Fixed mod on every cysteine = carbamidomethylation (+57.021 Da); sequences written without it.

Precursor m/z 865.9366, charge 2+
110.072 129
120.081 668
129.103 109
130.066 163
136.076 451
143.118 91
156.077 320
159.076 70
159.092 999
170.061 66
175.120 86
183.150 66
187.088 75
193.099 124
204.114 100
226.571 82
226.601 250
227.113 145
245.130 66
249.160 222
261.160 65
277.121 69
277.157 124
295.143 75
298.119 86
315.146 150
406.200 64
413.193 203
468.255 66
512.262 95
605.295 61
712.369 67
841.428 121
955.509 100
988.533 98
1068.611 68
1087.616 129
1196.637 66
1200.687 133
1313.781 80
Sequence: GYWQELIESIVWAH
Estimated confidence: confident
PTMs: none
Chemical formula: C83H115N19O22
Monoisotopic mass: 1729.8464 Da
Precursor error: +7.1 ppm
Backbone bonds with an ion: 7 of 13
Order taken from the database: G1-Q4, E5-I7, S9-I10
Peaks accounted for:
* 156.077 = y1
* 227.113 = y2
* 413.193 = y3
* 512.262 = y4
* 712.369 = y6
* 841.428 = y7
* 1196.637 = y10
* 193.099 = a2
* 315.146 = WQ internal
* 110.072 = Imm-H
* 136.076 = Imm-Y
* 159.092 = Imm-W

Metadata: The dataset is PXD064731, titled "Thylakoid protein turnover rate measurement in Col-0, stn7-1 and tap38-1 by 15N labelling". Derived from Arabidopsis thaliana. Experimental condition: strain: Col-0; genotype: wild type; treatment: 15N metabolic labelling. Peptides were produced with trypsin as the protease. The instrument in this experiment was Orbitrap Exploris 240; ions were fragmented by HCD.